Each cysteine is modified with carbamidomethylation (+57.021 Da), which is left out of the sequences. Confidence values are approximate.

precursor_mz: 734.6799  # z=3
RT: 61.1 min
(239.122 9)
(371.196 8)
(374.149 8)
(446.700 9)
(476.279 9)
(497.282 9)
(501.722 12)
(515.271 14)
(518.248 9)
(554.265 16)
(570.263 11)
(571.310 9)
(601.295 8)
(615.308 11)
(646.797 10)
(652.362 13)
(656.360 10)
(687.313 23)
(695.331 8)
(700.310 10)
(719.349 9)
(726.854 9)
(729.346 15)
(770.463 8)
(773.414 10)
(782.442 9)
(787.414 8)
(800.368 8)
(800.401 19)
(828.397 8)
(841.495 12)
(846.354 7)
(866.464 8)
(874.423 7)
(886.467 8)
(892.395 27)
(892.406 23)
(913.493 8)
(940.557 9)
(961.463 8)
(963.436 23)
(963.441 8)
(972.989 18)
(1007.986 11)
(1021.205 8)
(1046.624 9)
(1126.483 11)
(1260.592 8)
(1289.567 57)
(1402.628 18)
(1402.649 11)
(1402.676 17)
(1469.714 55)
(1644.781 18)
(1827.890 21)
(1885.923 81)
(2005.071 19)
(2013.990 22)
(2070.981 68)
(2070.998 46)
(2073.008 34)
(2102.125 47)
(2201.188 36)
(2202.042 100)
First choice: MGGAGALELIYYACEFTHAK, 90%
Modified residues: only the fixed ones
Elemental formula: C99H148N24O29S2
Share of listed intensity explained: 40%
Precursor neutral mass: 2201.018 Da
Stretches of unproven order: G3-A4, A6-L7, C14-K20
Peaks accounted for: 892.395 [y7] | 446.700 [y7(2+)] | 963.436 [y8] | 1126.483 [y9] | 1289.567 [y10] | 1402.649 [y11] | 1644.781 [y13] | 1885.923 [y16] | 2013.990 [y18] | 2070.998 [y19] | 374.149 [b5] | 687.313 [b8] | 800.401 [b9] | 913.493 [b10] | 2202.042 [p] | 371.196 [int. GALE]

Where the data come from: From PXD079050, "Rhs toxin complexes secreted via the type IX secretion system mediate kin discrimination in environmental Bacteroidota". Source species: Chryseobacterium nematophagum. Digestion: trypsin. The mass spectrometer used for acquisition was timsTOF HT.